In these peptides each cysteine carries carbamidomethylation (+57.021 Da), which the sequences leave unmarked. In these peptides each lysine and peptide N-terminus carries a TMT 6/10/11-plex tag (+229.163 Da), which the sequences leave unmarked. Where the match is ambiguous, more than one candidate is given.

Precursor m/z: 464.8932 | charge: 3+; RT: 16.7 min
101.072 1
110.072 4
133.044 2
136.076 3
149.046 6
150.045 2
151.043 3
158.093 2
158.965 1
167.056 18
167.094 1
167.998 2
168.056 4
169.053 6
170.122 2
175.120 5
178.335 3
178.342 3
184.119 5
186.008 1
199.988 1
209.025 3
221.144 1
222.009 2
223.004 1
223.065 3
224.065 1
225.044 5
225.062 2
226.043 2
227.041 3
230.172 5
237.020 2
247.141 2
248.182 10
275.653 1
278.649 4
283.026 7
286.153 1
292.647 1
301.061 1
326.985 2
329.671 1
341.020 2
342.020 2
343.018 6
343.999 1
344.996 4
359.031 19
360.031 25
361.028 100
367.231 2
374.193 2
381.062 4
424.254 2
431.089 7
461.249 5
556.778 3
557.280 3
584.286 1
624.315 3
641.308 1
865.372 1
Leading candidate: HGCGQYSAQR (prob. 90%)
PTMs: only the fixed ones; Elemental formula: C54[13C]4H90N19[15N]O18S; Theoretical neutral mass: 1391.6567 Da; Precursor error: +0.8 ppm; Source protein: Leukocyte cell-derived chemotaxin-2 (LECT2, O14960); Protein positions: 39-48; Species: Homo sapiens; Measured neutral mass: 1391.658 Da; Stretches of unproven order: S7-Q9
Fragment matches: 175.120 = y1+, 461.249 = y4+, 230.172 = tag ion, 184.119 = b1++, 110.072 = immonium H, 136.076 = immonium Y, 624.315 = y5+, 367.231 = b1+, 133.044 = immonium C(cam), 158.093 = y1-NH3+, 424.254 = b2+, 101.072 = immonium Q, 641.308 = b4+, 286.153 = y2-NH3+, 292.647 = b3++, 584.286 = b3+

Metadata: Species in the dataset: Homo sapiens and Rattus norvegicus. The digest was prepared with trypsin. Fragmentation: HCD; instrument: Orbitrap Fusion Lumos.